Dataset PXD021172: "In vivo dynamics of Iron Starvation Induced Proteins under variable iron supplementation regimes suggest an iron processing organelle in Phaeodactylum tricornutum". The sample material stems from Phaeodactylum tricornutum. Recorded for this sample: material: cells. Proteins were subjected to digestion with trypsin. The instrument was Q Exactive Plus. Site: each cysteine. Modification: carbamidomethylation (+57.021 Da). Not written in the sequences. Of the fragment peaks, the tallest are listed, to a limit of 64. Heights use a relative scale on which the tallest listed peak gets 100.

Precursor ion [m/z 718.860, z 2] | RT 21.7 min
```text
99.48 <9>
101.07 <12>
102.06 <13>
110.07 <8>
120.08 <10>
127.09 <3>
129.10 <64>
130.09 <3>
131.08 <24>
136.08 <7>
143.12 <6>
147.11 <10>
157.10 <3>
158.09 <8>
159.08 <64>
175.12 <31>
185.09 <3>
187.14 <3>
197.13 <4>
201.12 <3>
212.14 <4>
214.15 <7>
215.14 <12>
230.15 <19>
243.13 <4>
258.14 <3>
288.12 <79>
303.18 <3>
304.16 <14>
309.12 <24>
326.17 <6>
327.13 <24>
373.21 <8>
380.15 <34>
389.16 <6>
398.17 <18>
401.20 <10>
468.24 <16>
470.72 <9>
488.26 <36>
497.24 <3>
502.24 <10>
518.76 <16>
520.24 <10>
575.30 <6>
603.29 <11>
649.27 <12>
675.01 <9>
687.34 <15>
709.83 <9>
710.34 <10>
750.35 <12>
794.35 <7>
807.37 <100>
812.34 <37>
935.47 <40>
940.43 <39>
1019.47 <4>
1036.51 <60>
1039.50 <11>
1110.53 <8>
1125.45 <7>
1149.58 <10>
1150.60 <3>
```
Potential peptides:
#1 SAEITKGFDANGAR (0.99)
Mods: none; Monoisotopic mass: 1435.7056 Da; Share of listed intensity explained: 55%; Bonds covered: 9 of 13; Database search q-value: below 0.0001; Source protein: Gfo/Idh/MocA-like oxidoreductase N-terminal domain-containing protein (PHATRDRAFT_49287, B7GA38); Measured neutral mass: 1435.705 Da; Residues the ladder does not order: S1-A2, F8-D9, A10-N11, G12-A13
What each peak is:
* 175.12 = y1
* 303.18 = y3
* 488.26 = y5
* 750.35 = y7
* 807.37 = y8
* 935.47 = y9
* 468.24 = y9²⁺
* 1036.51 = y10
* 518.76 = y10²⁺
* 575.30 = y11²⁺
* 159.08 = b2
* 288.12 = b3
* 401.20 = b4
* 158.09 = y1-NH3
* 131.08 = a2
* 373.21 = a4
* 710.34 = prec-NH3²⁺
* 187.14 = internal IT-CO
* 197.13 = internal IT-H2O
* 212.14 = internal TK-H2O
* 215.14 = internal IT
* 230.15 = internal TK
* 243.13 = internal EI
* 102.06 = imm(E)
* 120.08 = imm(F)